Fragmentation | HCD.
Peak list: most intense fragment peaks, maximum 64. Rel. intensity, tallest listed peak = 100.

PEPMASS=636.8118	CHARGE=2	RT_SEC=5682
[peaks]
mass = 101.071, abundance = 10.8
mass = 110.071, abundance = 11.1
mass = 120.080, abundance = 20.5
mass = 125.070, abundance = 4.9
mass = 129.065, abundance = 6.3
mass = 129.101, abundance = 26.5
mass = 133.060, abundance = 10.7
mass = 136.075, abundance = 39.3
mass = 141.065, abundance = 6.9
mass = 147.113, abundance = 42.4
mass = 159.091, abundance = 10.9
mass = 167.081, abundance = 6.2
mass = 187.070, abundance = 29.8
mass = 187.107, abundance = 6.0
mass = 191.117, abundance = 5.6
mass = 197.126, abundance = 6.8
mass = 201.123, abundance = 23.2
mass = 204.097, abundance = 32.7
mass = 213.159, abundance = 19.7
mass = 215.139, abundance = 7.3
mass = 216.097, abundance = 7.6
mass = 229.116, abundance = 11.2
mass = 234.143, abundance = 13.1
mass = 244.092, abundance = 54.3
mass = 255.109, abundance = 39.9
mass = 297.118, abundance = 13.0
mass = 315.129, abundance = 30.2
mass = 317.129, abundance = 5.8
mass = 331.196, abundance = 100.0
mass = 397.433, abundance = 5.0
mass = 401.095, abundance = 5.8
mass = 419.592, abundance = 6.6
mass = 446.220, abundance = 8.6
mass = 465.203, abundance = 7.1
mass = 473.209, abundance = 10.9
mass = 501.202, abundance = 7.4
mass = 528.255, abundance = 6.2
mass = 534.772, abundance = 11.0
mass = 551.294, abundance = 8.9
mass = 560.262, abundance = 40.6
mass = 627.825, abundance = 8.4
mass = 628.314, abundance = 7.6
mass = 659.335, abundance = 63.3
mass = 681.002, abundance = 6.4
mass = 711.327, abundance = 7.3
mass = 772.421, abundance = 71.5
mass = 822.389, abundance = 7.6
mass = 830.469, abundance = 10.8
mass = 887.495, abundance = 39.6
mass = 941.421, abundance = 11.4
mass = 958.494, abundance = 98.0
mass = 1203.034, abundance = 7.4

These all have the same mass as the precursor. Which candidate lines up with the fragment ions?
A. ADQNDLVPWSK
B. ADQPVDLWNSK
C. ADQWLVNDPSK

Candidate C, ADQWLVNDPSK. b and y ions matched: 5 for A, 5 for B and 11 for C.

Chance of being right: 99%
Assigned peaks: 101.071: Q immonium | 129.101: y1-18 | 147.113: y1 | 159.091: W immonium | 187.070: b2 | 213.159: LV internal | 216.097: DQ-28 internal | 234.143: y2 | 244.092: DQ internal | 297.118: b3-18 | 315.129: b3 | 331.196: y3 | 446.220: y4 | 473.209: a4 | 501.202: b4 | 534.772: y9-18^2 | 560.262: y5 | 659.335: y6 | 772.421: y7 | 958.494: y8